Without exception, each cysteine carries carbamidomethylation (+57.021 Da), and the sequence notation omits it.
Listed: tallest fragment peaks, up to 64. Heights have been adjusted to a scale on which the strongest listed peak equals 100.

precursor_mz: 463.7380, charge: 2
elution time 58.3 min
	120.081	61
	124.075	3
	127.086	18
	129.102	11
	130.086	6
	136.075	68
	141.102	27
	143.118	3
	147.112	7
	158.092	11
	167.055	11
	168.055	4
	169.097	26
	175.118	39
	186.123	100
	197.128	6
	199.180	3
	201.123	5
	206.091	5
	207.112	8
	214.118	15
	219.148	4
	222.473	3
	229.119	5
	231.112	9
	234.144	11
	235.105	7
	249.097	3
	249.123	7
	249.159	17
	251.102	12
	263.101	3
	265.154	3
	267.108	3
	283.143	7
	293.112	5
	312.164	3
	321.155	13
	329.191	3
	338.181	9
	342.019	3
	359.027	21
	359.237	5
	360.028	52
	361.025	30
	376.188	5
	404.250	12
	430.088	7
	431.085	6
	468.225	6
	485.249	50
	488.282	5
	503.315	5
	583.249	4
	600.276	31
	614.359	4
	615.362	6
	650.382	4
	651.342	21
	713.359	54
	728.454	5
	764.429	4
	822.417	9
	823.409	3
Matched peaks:
120.081  imm. F
136.075  imm. Y
158.092  y1-NH3
175.118  y1
186.123  a2
201.123  LD-CO internal
214.118  b2
229.119  LD internal
235.105  DF-CO internal
263.101  DF internal
321.155  y2-NH3
338.181  y2
376.188  LDF internal
468.225  y3-NH3
485.249  y3
583.249  y4-NH3
600.276  y4
713.359  y5
Top hit: NVLDFYR, confident
PTMs: none; Molecular formula: C43H63N11O12; Backbone bonds with an ion: 5 of 6; Protein match: Nonsense-mediated mRNA decay factor SMG5 (Smg5, Q6ZPY2); Measured neutral mass: 925.461 Da; Order not shown by the fragments: N1-V2

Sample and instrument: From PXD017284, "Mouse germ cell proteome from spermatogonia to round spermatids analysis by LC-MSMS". The sample derives from Mus musculus. Conditions of this sample: material: male germ cells; fraction: fraction 3. Digestion enzyme: trypsin. These are HCD spectra acquired on Q Exactive HF.